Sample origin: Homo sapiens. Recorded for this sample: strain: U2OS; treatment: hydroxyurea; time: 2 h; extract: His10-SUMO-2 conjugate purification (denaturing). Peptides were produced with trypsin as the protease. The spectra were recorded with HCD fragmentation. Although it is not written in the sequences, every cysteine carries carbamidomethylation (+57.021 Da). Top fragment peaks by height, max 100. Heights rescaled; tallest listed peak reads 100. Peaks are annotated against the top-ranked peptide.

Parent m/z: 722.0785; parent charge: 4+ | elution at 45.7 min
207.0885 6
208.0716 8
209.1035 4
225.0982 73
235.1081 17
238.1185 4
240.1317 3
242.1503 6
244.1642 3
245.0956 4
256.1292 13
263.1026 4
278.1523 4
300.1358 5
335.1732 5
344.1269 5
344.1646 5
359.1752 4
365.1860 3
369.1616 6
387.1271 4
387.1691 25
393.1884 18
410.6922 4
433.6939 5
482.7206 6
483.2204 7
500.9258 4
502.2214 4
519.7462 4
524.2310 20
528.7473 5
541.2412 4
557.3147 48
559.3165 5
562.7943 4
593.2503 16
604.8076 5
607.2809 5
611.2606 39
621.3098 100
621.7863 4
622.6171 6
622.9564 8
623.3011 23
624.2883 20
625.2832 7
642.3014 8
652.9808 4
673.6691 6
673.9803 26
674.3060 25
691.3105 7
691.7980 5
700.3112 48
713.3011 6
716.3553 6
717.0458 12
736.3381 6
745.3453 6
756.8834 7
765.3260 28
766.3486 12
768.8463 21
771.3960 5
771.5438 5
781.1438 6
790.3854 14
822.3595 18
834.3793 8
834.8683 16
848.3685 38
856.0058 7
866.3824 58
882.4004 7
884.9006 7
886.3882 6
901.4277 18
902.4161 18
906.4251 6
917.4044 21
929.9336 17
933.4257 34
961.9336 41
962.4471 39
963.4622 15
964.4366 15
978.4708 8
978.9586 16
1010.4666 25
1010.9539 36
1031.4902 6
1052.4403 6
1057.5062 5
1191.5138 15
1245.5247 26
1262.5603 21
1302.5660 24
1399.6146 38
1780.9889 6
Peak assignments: 278.1523 is y2 +MK, 621.3098 is y5 +PM(ox)V, 736.3381 is y6 +D, 964.4366 is y8 +PM, 482.7206 is y8++, 768.8463 is y14++, 834.3793 is y15++ +M, 884.9006 is y16++ +T, 933.4257 is y17++ +P, 622.6171 is y17+++, 961.9336 is y18++ +G, 1010.4666 is y19++ +P, 673.9803 is y19+++, 1399.6146 is y27++, 225.0982 is b2 +SH, 393.1884 is b4 +PA, 524.2310 is b5 +M, 611.2606 is b6 +S, 765.3260 is b8 +PG, 866.3824 is b9 +T, 433.6939 is b9++, 557.3147 is y5-CH4SO, 901.4277 is y17-CH4SO++, 929.9336 is y18-CH4SO++, 207.0885 is b2-H2O, 593.2503 is b6-H2O, 848.3685 is b9-H2O, 238.1185 is int PGT-H2O, 245.0956 is int PM(ox), 256.1292 is int PGT, 300.1358 is int PAM, 344.1269 is int PMD, 344.1646 is int PM(ox)V, 387.1691 is int PAMS, 541.2412 is int PAMSPG, 483.2204 is y8++ M+1, 622.9564 is y17+++ M+1
Possible peptides:
1. SHPAMSPGTPGPTMGRSQGSPMDPM(ox)VMK 0.75
2. SHPAMSPGTPGPTMGRSQGSPMDPMVM(ox)K 0.20
Same sequence; the site is what is uncertain.
Protein match: AT-rich interactive domain-containing protein 1B (ARID1B, Q8NFD5); Precursor neutral mass: 2884.285 Da